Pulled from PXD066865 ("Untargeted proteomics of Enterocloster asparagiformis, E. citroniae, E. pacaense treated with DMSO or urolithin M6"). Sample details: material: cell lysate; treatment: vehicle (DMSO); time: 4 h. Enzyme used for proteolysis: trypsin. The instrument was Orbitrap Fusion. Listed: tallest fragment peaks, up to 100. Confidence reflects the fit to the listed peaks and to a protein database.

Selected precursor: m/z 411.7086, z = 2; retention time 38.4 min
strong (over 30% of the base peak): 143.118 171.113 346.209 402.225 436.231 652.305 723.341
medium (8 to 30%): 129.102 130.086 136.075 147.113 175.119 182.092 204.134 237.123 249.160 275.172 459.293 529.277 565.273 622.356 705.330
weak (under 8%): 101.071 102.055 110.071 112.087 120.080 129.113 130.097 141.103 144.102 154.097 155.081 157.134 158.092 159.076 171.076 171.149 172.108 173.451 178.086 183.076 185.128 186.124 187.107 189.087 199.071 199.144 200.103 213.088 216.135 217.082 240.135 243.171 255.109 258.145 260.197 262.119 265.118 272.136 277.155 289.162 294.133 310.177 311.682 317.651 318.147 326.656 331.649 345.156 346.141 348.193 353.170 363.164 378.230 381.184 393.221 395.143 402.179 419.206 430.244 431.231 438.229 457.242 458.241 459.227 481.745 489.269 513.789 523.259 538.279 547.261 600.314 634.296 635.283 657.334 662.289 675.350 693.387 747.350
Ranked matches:
1. VASEFNR [confident, 99%]
Modifications: none
Elemental formula: C35H55N11O12
Precursor mass error: -0.6 ppm
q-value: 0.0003
Fragment ions: imm E = 102.055; imm R-17 = 112.087; imm F = 120.080; imm R = 129.113; a(2) = 143.118; y(1)-17 = 158.092; internal AS = 159.076; b(2) = 171.113; y(1) = 175.119; internal SE-28 = 189.087; internal SE-18 = 199.071; internal SE = 217.082; b(3)-18 = 240.135; b(3) = 258.145; internal FN = 262.119; y(2)-17 = 272.136; y(2) = 289.162; y(5)-18^2 = 317.651; y(5)^2 = 326.656; y(6)-18^2 = 353.170; y(3)-17 = 419.206; y(3) = 436.231; y(4)-18 = 547.261; y(4) = 565.273; y(5)-18 = 634.296; y(5)-17 = 635.283; y(5) = 652.305; y(6)-18 = 705.330; y(6) = 723.341